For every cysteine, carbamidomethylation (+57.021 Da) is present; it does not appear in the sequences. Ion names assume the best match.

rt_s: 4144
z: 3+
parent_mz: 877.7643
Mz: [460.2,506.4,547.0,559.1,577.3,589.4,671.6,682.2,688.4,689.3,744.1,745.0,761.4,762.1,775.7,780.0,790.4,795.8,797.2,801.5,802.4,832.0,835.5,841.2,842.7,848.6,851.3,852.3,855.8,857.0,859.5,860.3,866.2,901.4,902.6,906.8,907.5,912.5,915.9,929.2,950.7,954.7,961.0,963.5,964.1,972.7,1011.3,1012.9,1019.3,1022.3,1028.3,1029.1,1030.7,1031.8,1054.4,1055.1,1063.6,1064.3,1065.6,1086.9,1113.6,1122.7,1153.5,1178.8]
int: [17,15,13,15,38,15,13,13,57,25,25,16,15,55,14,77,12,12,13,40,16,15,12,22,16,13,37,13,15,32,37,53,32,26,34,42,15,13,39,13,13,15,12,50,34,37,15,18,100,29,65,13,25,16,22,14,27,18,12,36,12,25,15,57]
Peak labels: 460.2 = y4, 577.3 = b6, 589.4 = y5, 688.4 = y6, 689.3 = y6+i, 801.5 = y7, 802.4 = y7+i, 866.2 = y16²⁺, 901.4 = b9, 902.6 = y8, 915.9 = b18²⁺, 963.5 = b19-H2O²⁺, 972.7 = b19²⁺, 1022.3 = b20²⁺, 1028.3 = y19²⁺, 1030.7 = y9, 1031.8 = y9+i, 1063.6 = y20²⁺, 1086.9 = b21²⁺, 1178.8 = b23²⁺
Best match: DEGGFAPNLGSNEEALQTIVEAIEK
Confidence: probable
Lower-ranked matches: none
Elemental formula: C113H179N29O43
Theoretical neutral mass: 2630.2712 Da
Error: -0.0 ppm
Explained intensity: 41%
Cleavages seen: 10 of 24
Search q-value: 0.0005
From protein: Enolase (eno, P37869)
Protein positions: 204-228
Species: Bacillus subtilis
Peptide ends: one end was not made by the enzyme
Stretches of unproven order: D1-F5, P7-L9, G10-L16, A22-I23, E24-K25

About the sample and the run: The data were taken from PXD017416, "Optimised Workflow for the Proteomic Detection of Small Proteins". The sample is from Bacillus subtilis subsp. subtilis str. 168. Recorded for this sample: strain: 168 trp+; material: cells (intracellular proteins); extract: Lys-C digest; method: LTQ Orbitrap Elite, CID. Fragmentation: CID. Expect fragment mass errors of up to 0.5 m/z.